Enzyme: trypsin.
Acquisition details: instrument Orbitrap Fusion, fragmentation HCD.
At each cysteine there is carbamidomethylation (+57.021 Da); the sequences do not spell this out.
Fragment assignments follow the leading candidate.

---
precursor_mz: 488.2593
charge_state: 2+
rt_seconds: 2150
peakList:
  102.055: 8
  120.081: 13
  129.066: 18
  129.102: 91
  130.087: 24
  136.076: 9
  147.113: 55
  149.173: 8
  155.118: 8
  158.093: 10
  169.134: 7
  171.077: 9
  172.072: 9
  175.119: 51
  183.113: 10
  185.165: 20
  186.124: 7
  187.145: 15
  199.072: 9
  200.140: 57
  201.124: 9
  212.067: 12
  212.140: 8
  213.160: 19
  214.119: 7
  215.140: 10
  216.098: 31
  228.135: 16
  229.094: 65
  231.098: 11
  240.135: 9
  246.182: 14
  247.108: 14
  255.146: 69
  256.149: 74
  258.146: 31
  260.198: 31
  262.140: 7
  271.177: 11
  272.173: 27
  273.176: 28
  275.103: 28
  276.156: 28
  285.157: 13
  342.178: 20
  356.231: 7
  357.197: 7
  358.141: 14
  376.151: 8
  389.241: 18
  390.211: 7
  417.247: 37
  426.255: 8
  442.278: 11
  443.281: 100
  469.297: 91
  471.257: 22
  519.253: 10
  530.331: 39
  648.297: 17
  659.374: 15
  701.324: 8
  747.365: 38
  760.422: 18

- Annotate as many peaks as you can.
  * 129.10 = y1-H2O
* 147.11 = y1
* 530.33 = y5
* 417.25 = y4
* 216.10 = b2
* 130.09 = y1-NH3
* 760.42 = y7
* 659.37 = y6
* 246.18 = y2
* 199.07 = b2-NH3
* 102.06 = imm(E)

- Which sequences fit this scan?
  TNTEIGNVK - 99%

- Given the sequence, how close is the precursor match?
  Theoretical m/z 488.2589; mass error +0.8 ppm.

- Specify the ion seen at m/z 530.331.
  The annotation at m/z 530.331 is y5, which stands for the last 5 residues (IGNVK), charge 1+.

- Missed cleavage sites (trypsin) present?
  It has none.